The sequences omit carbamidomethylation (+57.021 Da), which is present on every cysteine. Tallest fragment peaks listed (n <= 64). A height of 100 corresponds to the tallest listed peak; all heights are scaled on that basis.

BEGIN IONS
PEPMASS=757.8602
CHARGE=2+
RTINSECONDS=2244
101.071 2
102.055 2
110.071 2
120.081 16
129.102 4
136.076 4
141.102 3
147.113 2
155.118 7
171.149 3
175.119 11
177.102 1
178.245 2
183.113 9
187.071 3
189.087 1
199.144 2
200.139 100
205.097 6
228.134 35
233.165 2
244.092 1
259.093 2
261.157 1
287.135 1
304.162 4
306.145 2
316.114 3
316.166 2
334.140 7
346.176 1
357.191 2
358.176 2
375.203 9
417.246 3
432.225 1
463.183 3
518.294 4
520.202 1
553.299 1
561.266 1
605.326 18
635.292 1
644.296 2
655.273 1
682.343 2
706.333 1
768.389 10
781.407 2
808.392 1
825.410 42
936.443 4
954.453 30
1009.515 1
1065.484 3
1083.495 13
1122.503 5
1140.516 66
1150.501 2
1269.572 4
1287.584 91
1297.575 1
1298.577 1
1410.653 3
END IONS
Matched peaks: 102.06 imm(E), 120.08 imm(F), 136.08 imm(Y), 175.12 y1, 177.10 int. FG-CO, 187.07 int. GE, 200.14 a2, 205.10 int. FG, 228.13 b2, 259.09 int. EE, 287.14 y2-NH3, 304.16 y2, 316.11 int. GEE, 334.14 int. FGE, 357.19 b3-H2O, 358.18 b3-NH3, 375.20 b3, 417.25 y3, 432.23 b4, 463.18 int. FGEE, 518.29 y4, 561.27 b5, 605.33 y5, 635.29 y11-H2O++, 644.30 y11++, 768.39 y6, 825.41 y7, 936.44 y8-H2O, 954.45 y8, 1065.48 y9-H2O, 1083.50 y9, 1122.50 y10-H2O, 1140.52 y10, 1269.57 y11-H2O, 1287.58 y11
Rank 1: NIFGEEGYSTIER
Conf.: near certain, 99%
Modified residues: none
Elemental formula: C66H99N17O24
Order not fixed by the main ion series: N1-I2
Likely co-fragmented peptide: TSQNSELNNM[Oxidation]QDLVEDYKK, charge 3, m/z 758.02; its peaks: 147.11 y1, 189.09 b2, 553.30 y4, 682.34 y5, 781.41 y6, 1009.52 y8

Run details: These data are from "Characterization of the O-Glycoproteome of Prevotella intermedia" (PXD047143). Sample from Prevotella intermedia ATCC 25611 = DSM 20706. Experimental condition: strain: ATCC 25611. Enzymatic digestion was performed using trypsin. Which instrument? Orbitrap Fusion Lumos.